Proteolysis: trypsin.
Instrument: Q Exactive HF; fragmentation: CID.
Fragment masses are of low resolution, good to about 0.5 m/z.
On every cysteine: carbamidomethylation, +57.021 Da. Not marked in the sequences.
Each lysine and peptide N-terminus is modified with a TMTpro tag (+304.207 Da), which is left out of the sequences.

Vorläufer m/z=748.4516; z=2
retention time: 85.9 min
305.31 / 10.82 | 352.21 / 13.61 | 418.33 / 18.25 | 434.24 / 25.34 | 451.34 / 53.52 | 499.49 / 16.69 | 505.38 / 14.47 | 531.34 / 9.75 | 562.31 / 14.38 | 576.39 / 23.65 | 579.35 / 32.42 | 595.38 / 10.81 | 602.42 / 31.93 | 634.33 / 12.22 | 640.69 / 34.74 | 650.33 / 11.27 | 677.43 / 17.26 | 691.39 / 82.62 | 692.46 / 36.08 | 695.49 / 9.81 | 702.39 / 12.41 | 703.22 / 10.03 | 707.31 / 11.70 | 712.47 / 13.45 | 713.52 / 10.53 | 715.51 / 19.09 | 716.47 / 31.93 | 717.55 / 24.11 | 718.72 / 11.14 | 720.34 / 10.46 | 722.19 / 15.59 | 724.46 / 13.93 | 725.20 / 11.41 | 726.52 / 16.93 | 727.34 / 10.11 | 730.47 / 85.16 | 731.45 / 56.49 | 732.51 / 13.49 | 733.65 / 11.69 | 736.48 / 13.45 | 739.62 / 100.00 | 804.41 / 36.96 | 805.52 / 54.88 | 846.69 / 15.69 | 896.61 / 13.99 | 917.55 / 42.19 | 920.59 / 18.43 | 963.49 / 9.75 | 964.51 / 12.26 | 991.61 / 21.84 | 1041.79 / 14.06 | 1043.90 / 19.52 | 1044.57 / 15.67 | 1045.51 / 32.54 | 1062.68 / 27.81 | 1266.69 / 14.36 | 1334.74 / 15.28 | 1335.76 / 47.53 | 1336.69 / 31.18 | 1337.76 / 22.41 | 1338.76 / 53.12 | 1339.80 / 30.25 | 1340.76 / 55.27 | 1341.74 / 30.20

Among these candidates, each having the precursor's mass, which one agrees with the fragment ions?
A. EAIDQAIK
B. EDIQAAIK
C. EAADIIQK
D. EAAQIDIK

Choose C, EAADIIQK.

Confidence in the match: secure
Matched peaks:
451.34: y(1)
579.35: y(2)
805.52: y(4)
920.59: y(5)
991.61: y(6)
1062.68: y(7)
434.24: b(1)
505.38: b(2)
576.39: b(3)
691.39: b(4)
804.41: b(5)
917.55: b(6)
1045.51: b(7)
562.31: y(2)-NH3
739.62: p-H2O++